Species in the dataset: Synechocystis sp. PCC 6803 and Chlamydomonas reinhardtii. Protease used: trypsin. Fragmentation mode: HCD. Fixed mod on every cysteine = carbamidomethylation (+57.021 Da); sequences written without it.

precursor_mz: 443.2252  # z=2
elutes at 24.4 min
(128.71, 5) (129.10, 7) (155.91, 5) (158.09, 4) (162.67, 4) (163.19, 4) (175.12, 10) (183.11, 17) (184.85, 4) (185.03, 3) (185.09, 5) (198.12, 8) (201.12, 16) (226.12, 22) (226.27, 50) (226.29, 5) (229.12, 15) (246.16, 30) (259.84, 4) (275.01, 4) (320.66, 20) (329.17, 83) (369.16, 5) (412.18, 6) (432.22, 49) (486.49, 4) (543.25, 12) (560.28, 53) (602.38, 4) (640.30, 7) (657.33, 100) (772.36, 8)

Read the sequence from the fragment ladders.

The neutral mass is 884.436 Da for the 2+ precursor at m/z 443.2252.

y ladder, read from the C-terminal end, beginning with water plus a proton (19.018):
y1 175.12: +156.10 = R
y2 246.16: +71.04 = A
y(n) 432.22: +186.06 = a gap that may be W, or A + D, or E + G (this step gives no order)
y(n) 560.28: +128.06 = Q
y(n) 657.33: +97.05 = P
y(n) 772.36: +115.03 = D
Interval from the last y ion to the full peptide (MH+): 113.08 = L/I

Sequence with mass gaps: LDPQ<186.06>AR. Each L may be isoleucine.

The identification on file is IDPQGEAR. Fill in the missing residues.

Gap 186.06 -> GE (186.064)
The peptide's calculated mass is 884.435 Da.

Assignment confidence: confident
Matched peaks:
ion	m/z
y(1)	175.12
y(2)	246.16
y(4)	432.22
y(5)	560.28
y(6)	657.33
y(6)^2+	329.17
y(7)	772.36
b(2)	229.12
y(1)-NH3	158.09
y(5)-NH3	543.25
y(6)-NH3^2+	320.66
a(2)	201.12
internal PQ-CO	198.12
internal PQ	226.12
internal PQGE	412.18